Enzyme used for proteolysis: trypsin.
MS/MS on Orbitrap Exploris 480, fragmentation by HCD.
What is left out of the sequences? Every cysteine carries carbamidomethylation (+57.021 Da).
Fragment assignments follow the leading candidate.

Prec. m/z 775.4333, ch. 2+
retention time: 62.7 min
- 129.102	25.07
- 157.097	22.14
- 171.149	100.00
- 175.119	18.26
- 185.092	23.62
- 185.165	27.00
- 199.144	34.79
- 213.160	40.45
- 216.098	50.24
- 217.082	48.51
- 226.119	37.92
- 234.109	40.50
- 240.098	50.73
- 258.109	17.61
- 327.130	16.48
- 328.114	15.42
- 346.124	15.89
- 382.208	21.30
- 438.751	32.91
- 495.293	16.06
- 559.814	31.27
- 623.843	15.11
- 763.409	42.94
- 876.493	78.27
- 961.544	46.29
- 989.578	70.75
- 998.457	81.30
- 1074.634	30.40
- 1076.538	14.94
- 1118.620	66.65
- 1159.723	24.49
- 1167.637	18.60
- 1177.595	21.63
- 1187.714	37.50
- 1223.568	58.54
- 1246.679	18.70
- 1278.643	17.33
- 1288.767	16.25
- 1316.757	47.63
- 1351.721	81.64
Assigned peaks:
234.109 → y2
1167.637 → y10
1351.721 → y12
199.144 → b2
961.544 → b9
1074.634 → b10
1187.714 → b11
1316.757 → b12
216.098 → y2-H2O
217.082 → y2-NH3
346.124 → y3-NH3
171.149 → a2
1159.723 → a11
1288.767 → a12
Proposed peptide: VVPSPRPLDIIEQS (confidence 0.90)
Calculated mass: 1548.8512 Da
Mass error: +0.6 ppm
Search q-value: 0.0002
Cleavage: one end was not made by the enzyme
Residues whose order the peaks leave open: P3-S4, P5-D9, Q13-S14